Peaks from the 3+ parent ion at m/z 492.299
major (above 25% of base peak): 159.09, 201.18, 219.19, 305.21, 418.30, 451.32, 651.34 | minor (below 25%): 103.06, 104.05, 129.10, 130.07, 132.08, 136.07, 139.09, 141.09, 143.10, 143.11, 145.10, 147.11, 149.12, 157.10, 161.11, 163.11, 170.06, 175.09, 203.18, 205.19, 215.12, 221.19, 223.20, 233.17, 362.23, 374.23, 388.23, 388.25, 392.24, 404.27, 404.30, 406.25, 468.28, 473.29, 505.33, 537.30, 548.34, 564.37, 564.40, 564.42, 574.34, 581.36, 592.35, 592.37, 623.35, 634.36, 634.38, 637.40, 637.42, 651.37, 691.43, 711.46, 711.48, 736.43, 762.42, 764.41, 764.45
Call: (+304.21)-TMNIFLK(+304.21), 0.99
Mods: an iTRAQ 8-plex tag on the N-terminus and an iTRAQ 8-plex tag on K7; Formula: C54[13C]14H115N15[15N]2O16S; Monoisotopic mass: 1473.8839 Da; Share of listed intensity explained: 32%; Bond coverage: 6 of 6; Protein: Complement C3 (C3, A0ABI8ASK7); Protein positions: 791-797; Taxon: Felis catus; Observed mass: 1473.875 Da; Order not fixed by the main ion series: none
Assigned peaks: 451.32 -> y1, 651.34 -> b3, 305.21 -> tag ion, 564.40 -> y2, 764.41 -> b4, 404.27 -> y4-NH3^2+, 406.25 -> b1, 537.30 -> b2, 623.35 -> a3, 104.05 -> imm(M), 711.46 -> y3, 736.43 -> a4

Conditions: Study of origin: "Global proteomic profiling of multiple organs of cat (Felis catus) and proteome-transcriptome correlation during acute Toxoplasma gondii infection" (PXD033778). The sample was sourced from Felis catus. The sample: time: 7 days post-infection. Enzymatic digestion was performed using trypsin. Instrument: TripleTOF 5600.